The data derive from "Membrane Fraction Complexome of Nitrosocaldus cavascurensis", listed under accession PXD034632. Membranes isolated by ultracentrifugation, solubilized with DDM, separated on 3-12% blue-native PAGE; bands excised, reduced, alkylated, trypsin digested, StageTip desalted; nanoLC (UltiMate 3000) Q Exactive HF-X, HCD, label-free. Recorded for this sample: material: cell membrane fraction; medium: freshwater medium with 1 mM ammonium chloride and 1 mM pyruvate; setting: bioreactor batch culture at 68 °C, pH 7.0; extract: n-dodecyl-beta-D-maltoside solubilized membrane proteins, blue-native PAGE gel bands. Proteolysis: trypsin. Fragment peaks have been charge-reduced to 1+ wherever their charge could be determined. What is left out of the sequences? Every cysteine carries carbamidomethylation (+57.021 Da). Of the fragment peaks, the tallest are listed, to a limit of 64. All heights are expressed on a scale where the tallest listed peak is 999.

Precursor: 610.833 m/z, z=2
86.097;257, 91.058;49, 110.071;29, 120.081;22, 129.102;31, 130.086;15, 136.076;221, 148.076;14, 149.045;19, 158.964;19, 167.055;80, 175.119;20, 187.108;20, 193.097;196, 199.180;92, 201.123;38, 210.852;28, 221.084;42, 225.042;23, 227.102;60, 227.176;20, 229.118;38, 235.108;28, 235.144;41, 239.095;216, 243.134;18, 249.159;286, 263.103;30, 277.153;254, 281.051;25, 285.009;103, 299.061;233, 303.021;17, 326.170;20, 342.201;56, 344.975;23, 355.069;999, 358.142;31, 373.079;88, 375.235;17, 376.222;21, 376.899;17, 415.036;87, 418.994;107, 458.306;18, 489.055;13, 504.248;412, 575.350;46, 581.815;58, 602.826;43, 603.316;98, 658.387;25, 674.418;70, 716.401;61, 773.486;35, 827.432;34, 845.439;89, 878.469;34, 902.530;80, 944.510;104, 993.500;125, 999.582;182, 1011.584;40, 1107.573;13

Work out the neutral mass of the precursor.
Evaluating 2 × (m/z − 1.00728) gives 1219.651 Da.

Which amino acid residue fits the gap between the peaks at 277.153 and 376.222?
A gap of 99.069 fits valine (V), residue mass 99.068.

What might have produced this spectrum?
LYVELVPEMK (firm)

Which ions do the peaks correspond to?
imm(L/I) 86.097
y1-H2O 129.102
y1-NH3 130.086
imm(Y) 136.076
a2 249.159
b2 277.153
VPE internal 326.170
VEL internal 342.201
PEM internal 358.142
b3 376.222
y4 504.248
y5 603.316
y6 716.401
y7-H2O 827.432
y7 845.439
y8 944.510
y9 1107.573

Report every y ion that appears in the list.
y4, y5, y6, y7, y8 and y9.

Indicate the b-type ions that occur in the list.
b2 and b3.

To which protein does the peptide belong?
Putative S-layer domain protein (NCAV_1577, A0A2K5ASX3), residues 45 to 54.

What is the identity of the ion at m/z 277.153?
The identity of the m/z 277.153 peak is b2: the first 2 residues (LY), charge 1+.